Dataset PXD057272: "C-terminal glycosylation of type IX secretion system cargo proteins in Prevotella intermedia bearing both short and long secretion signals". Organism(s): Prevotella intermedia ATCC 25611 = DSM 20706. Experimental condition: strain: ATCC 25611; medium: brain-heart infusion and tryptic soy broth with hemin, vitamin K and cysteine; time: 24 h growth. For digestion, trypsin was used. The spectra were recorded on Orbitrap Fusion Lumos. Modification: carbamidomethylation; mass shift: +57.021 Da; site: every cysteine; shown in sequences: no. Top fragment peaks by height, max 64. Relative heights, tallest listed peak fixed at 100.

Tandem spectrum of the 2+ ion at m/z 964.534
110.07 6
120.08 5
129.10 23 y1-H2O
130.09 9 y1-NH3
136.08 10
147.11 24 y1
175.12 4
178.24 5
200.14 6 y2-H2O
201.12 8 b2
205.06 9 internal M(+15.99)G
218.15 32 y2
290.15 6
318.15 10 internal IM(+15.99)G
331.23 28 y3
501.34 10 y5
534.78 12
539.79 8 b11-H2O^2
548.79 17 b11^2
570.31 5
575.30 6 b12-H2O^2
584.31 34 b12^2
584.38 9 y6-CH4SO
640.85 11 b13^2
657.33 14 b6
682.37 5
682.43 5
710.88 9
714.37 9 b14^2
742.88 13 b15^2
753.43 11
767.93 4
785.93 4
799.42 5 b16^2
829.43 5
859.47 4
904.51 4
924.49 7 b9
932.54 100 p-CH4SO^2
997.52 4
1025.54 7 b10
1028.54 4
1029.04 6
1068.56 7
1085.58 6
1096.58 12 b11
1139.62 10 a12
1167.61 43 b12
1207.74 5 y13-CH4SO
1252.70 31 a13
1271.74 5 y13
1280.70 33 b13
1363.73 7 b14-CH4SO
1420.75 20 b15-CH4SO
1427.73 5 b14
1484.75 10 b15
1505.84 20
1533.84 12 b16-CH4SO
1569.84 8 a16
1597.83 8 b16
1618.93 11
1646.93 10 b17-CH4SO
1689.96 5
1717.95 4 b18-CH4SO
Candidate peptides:
- VTGQDRPGLTAAIM(+15.99)GILAK (almost certain, 99%)
Modified residues: oxidation on M14 | Bonds covered: 12 of 18 | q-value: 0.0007 | Precursor neutral mass: 1927.053 Da